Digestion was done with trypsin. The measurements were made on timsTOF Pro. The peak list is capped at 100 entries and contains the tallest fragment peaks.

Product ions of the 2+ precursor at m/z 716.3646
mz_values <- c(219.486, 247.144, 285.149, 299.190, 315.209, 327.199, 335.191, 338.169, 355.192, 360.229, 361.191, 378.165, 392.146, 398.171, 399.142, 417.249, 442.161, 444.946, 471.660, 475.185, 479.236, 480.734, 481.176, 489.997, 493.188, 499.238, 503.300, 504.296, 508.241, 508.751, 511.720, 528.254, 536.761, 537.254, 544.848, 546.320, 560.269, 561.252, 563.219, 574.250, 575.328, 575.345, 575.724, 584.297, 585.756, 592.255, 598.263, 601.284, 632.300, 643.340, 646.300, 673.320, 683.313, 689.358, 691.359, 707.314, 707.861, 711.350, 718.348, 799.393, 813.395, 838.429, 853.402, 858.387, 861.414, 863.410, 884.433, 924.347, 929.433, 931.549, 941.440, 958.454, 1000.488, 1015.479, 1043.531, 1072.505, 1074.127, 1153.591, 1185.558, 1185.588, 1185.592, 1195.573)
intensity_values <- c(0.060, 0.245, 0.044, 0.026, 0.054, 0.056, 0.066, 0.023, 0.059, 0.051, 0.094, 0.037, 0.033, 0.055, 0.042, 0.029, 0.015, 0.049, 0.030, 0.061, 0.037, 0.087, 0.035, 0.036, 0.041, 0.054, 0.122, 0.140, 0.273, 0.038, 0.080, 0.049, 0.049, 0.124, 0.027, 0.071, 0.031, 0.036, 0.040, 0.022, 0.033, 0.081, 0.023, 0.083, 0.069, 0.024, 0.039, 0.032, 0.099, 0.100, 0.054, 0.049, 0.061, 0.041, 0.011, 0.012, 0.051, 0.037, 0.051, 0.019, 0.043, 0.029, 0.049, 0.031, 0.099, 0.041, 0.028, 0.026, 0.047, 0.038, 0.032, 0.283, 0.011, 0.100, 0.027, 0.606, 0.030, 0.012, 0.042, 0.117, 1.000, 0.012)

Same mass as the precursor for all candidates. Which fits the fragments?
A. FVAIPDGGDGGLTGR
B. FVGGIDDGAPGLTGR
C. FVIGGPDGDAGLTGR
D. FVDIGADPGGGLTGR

C (FVIGGPDGDAGLTGR). Matched b and y ions by option: 6 for A, 6 for B, 14 for C and 6 for D.

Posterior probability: 99%
Explained peaks:
503.30	y(5)
689.36	y(7) +DA
861.41	y(9) +DG
958.45	y(10) +P
1015.48	y(11) +G
508.24	y(11)++
1072.51	y(12) +G
536.76	y(12)++
1185.59	y(13) +I
247.14	b(2) +FV
360.23	b(3) +I
417.25	b(4) +G
858.39	b(9)
929.43	b(10) +A
941.44	y(10)-NH3
499.24	y(11)-H2O++
584.30	y(13)-H2O++
707.86	p-NH3++